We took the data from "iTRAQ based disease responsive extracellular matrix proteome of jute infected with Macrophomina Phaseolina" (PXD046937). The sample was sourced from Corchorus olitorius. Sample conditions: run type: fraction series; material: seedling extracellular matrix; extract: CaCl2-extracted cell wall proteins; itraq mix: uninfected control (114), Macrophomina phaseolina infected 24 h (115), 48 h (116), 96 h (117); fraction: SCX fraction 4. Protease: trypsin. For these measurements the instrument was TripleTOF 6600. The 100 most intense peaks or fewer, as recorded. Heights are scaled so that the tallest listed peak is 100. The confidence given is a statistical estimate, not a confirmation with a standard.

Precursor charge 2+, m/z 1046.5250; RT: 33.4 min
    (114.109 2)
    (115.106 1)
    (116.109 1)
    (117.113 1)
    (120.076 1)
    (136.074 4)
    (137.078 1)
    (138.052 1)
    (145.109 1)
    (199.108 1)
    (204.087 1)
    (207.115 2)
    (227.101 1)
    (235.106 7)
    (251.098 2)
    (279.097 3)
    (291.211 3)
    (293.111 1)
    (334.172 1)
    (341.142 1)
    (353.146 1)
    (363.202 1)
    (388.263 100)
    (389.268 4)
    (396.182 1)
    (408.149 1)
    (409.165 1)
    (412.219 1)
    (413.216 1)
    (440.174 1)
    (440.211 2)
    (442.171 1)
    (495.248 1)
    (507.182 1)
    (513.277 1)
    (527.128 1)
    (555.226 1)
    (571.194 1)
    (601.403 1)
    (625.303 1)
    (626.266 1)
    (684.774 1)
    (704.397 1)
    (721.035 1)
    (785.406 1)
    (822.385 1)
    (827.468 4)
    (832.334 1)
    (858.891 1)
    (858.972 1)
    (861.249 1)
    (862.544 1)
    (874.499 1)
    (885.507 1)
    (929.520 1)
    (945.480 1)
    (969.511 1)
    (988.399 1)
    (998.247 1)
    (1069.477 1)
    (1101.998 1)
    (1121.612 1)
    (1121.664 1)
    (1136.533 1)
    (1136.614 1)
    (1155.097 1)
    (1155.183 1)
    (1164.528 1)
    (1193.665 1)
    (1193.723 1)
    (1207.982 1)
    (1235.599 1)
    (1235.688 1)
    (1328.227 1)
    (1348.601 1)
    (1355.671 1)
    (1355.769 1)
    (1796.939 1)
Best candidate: YAVYDYEFLTPENVPK[iTRAQ4plex] (0.45)
Measured neutral mass: 2091.035 Da
Peaks accounted for:
* 388.263 = y2
* 235.106 = b2
* 136.074 = immonium Y
* 827.468 = y6
* 389.268 = y2 M+1
* 279.097 = YD internal
* 291.211 = y1
* 207.115 = a2
* 114.109 = tag reporter
* 440.211 = PENV internal
* 227.101 = PE internal
* 293.111 = YE internal
* 145.109 = tag ion
* 117.113 = tag reporter
* 199.108 = TP internal
* 334.172 = b3
* 115.106 = tag reporter
* 116.109 = tag reporter
* 1136.533 = a9
* 1164.528 = b9